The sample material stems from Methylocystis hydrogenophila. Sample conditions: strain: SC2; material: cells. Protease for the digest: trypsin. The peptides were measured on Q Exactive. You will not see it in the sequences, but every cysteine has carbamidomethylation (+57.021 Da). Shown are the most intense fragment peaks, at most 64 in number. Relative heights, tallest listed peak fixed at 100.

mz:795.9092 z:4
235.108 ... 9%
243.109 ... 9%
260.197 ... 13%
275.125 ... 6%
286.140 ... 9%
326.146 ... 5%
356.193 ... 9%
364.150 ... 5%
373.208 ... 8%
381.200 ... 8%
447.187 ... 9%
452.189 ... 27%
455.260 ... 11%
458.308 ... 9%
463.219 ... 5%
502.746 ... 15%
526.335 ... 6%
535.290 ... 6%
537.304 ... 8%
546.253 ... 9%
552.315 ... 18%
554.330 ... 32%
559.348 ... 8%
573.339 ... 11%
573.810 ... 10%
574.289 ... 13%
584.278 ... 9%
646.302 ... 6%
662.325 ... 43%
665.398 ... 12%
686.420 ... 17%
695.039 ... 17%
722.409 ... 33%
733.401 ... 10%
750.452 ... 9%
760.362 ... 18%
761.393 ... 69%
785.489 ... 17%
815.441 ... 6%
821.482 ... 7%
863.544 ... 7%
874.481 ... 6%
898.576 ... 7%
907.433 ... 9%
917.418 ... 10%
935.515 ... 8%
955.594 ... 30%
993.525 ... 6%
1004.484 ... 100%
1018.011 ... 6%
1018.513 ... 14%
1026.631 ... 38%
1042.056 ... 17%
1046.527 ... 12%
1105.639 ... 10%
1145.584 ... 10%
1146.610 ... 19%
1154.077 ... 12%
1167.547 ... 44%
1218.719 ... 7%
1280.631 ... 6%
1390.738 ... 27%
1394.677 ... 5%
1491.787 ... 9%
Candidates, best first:
1. GHEGAPLVIGDVMYLHTPFPNNVYALDLK	0.99
Mods: none
Molecular formula: C147H222N36O41S
Calculated monoisotopic mass: 3179.6114 Da
Matched intensity: 39%
Backbone bonds with an ion: 15 of 28
Neutral mass: 3179.608 Da
Fragment assignments: 761.393 b8; 662.325 b7; 722.409 y6; 1390.738 y12; 452.189 b5; 1146.610 y10; 1018.513 y17^2; 260.197 y2; 1154.077 y20^2; 1046.527 b11; 573.810 y10^2; 733.401 a8; 1145.584 b12; 286.140 int. IGD; 1491.787 y13; 381.200 b8^2; 935.515 y8; 559.348 y5; 821.482 y7; 1018.011 b19^2; 275.125 b6^2; 874.481 b9; 326.146 int. PNN; 463.219 int. YALD
Likely also present: VLQNVPVIGANIYPFWGGSPEK [z=3] - 373.208 y3; 455.260 b4; 554.330 b5; 750.452 b7; 760.362 y7; 907.433 y8; 1004.484 y9; 1105.639 b11; 1167.547 y10; 1218.719 b12; 1280.631 y11; 1394.677 y12